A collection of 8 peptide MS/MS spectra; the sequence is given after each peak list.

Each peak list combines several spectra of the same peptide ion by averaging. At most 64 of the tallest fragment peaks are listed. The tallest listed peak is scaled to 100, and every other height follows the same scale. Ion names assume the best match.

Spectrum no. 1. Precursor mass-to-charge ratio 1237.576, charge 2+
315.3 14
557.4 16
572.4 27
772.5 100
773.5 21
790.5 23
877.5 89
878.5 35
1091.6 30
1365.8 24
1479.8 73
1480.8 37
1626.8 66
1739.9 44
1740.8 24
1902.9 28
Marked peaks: y6 (790.5), y7 (877.5), y9 (1091.6), y13 (1479.8), y14 (1626.8), y15 (1739.9), y16 (1902.9), b5 (572.4), y6-H2O (772.5), b12-H2O (1365.8), y7 13C (878.5), y13 13C (1480.8), y15 13C (1740.8)
Possible identities: {"NFNPVYLFDEGSTISW[Oxidation]VPC[Carbamidomethyl]GR": "highly likely"}
Chemical formula: C112H160N28O34S
Share of listed intensity explained: 92%
Order not fixed by the main ion series: N1-V5, D9-S12, T13-I14, W16-R21

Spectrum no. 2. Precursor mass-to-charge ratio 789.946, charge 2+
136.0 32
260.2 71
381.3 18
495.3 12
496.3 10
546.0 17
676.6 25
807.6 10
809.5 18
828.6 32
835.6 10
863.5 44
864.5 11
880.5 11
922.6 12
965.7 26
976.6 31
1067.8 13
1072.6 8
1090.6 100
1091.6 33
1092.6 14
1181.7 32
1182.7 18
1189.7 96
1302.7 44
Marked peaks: y2 (260.2), y7 (828.6), y8 (965.7), y10 (1181.7), y12^2+ (676.6), b8 (880.5), b4-NH3 (381.3), b5-H2O (495.3), b8-NH3 (863.5), b9-NH3 (976.6), b10-NH3 (1090.6), b11-NH3 (1189.7), b12-NH3 (1302.7), b8-NH3 13C (864.5), b10-NH3 13C (1091.6), y10 13C (1182.7)
Possible identities: {"QVGIDTHELNVILK": "highly likely"}
Chemical formula: C70H119N19O22
Share of listed intensity explained: 81%
Order not fixed by the main ion series: Q1-V2, G3-I4, D5-T6, L9-I12, L13-K14

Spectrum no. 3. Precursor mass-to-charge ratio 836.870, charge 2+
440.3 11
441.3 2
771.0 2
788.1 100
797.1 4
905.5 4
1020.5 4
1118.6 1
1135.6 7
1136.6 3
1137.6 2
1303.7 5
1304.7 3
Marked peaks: b8 (905.5), b9 (1020.5), b10 (1135.6), y4-H3PO4 (440.3), b10-NH3 (1118.6), b12-H3PO4 (1303.7), precursor-H3PO4^2+ (788.1), y4-H3PO4 13C (441.3), b10 13C (1136.6), b12-H3PO4 13C (1304.7)
Possible identities: {"RAEASKFDDDVS[Phospho]PR": "highly likely"}
Chemical formula: C66H106N21O28P
Share of listed intensity explained: 95%
Order not fixed by the main ion series: R1-D8, V11-R14

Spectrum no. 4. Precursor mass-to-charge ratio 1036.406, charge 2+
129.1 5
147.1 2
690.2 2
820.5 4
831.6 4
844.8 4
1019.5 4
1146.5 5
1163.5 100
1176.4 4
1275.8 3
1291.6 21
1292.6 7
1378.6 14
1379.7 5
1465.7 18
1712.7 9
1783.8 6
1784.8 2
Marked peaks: y10 (1163.5), y12 (1291.6), y13 (1378.6), y14 (1465.7), y16 (1712.7), y17 (1783.8), y10-NH3 (1146.5), b8-H2O (820.5), y12 13C (1292.6), y13 13C (1379.7)
Possible identities: {"QC[Carbamidomethyl]ASC[Carbamidomethyl]SSGAPSQGC[Carbamidomethyl]C[Carbamidomethyl]DALR": "highly likely"}
Chemical formula: C76H126N28O32S4
Share of listed intensity explained: 86%
Order not fixed by the main ion series: Q1-C2, S4-C5, G8-A9, P10-R19

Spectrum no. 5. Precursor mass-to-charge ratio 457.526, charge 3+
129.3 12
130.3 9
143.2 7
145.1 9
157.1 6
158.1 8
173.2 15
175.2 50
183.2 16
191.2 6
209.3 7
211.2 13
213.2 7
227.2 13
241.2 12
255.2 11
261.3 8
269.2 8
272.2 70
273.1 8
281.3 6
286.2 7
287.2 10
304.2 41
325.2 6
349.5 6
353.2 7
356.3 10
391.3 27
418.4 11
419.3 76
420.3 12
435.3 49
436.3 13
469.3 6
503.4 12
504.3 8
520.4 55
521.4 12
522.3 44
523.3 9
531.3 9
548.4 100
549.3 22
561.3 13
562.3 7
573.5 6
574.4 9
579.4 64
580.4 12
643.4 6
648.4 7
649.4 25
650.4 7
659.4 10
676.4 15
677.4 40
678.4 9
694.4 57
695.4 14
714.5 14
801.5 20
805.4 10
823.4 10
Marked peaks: y1 (175.2), y2 (304.2), y3 (435.3), y4 (522.3), y5 (579.4), y6 (694.4), y7 (823.4), b2 (272.2), b3 (419.3), b4 (548.4), b5 (677.4), y1-H2O (157.1), y1-NH3 (158.1), y2-H2O (286.2), y2-NH3 (287.2), y5-H2O (561.3), y5-H2O^2+ (281.3), y6-H2O (676.4), y7-H2O (805.4), b2-NH3 (255.2), b4-NH3 (531.3), a1 (129.3), a3 (391.3), b3 13C (420.3), y3 13C (436.3), y4 13C (523.3), b4 13C (549.3), y5 13C (580.4), b5 13C (678.4), y6 13C (695.4)
Possible identities: {"RDFEEN[Deamidated]GSMER": "almost certain"}
Chemical formula: C54H83N17O23S
Share of listed intensity explained: 68%
Order not fixed by the main ion series: R1-D2

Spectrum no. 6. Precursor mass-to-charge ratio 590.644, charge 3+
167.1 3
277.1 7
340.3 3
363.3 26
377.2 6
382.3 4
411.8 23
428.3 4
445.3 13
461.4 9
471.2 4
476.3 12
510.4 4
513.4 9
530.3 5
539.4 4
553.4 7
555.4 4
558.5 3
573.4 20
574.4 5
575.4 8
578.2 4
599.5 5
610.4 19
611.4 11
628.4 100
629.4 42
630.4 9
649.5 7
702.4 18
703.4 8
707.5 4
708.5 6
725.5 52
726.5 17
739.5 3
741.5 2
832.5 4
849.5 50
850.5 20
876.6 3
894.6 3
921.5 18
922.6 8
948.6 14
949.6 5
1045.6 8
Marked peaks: y4 (445.3), y5 (573.4), y6 (702.4), y7 (849.5), y8 (948.6), y9 (1045.6), b4 (513.4), b5 (628.4), b6 (725.5), b6^2+ (363.3), b7^2+ (411.8), b8 (921.5), b8^2+ (461.4), b10^2+ (599.5), y4-NH3 (428.3), y5-H2O (555.4), y7-NH3 (832.5), b5-H2O (610.4), b6-H2O (707.5), b6-NH3 (708.5), b13-H2O^2+ (739.5), y5 13C (574.4), y6 13C (703.4), b6 13C (726.5), y7 13C (850.5), b8 13C (922.6), y8 13C (949.6)
Possible identities: {"QRVEDPPVFEQAVQK": "almost certain"}
Chemical formula: C78H124N22O25
Share of listed intensity explained: 76%
Order not fixed by the main ion series: Q1-E4, A12-K15

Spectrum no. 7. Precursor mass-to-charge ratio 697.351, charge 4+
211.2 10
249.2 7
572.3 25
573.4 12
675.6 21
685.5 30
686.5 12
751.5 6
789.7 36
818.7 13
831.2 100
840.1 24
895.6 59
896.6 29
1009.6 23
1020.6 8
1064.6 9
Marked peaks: y4 (572.3), y5 (685.5), y7 (895.6), y8 (1009.6), b9 (1064.6), b12^2+ (675.6), b14^2+ (789.7), b15^2+ (840.1), b15-H2O^2+ (831.2), y4 13C (573.4), y5 13C (686.5), y7 13C (896.6)
Possible identities: {"MAVFNQHHVDGLDLTVNPLLYMMK": "highly likely"}
Chemical formula: C125H196N32O34S3
Share of listed intensity explained: 90%
Order not fixed by the main ion series: M1-V9, D10-L12, D13-L14, P18-L19, Y21-K24

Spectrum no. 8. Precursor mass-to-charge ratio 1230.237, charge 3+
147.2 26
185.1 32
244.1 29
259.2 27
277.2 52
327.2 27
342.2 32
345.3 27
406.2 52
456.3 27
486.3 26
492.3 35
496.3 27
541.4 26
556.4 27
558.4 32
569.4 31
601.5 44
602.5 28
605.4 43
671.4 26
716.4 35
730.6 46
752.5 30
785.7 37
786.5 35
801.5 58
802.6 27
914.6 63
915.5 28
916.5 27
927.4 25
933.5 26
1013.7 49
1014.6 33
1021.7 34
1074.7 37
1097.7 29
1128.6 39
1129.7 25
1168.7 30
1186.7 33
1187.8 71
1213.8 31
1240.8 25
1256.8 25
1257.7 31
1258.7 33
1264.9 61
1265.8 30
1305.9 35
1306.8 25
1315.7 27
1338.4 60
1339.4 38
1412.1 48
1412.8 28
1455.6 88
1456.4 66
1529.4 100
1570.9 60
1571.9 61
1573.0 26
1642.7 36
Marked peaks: y1 (147.2), y5 (601.5), y6 (730.6), y7 (801.5), y8 (914.6), y9 (1013.7), y10 (1128.6), y11 (1257.7), y14 (1570.9), y24^2+ (1264.9), y25^2+ (1338.4), y26^2+ (1412.1), y27^2+ (1455.6), y31^2+ (1642.7), b2 (277.2), b3 (406.2), y4-NH3 (456.3), y11-NH3 (1240.8), b2-H2O (259.2), a7 (752.5), y7 13C (802.6), y8 13C (915.5), y9 13C (1014.6), y10 13C (1129.7), y14 13C (1571.9)
Possible identities: {"M[Oxidation]EEGGLFSFFGSSRPADDATPTDEDVLAEQNLVK": "almost certain"}
Chemical formula: C159H242N40O59S
Share of listed intensity explained: 45%
Order not fixed by the main ion series: M1-E2, G4-F7, G11-T20, P21-D23, Q30-V33

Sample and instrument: The sample was taken from Zea mays. Fragment ions were generated by HCD. Fragments were measured at unit resolution, so match them within 0.5 m/z.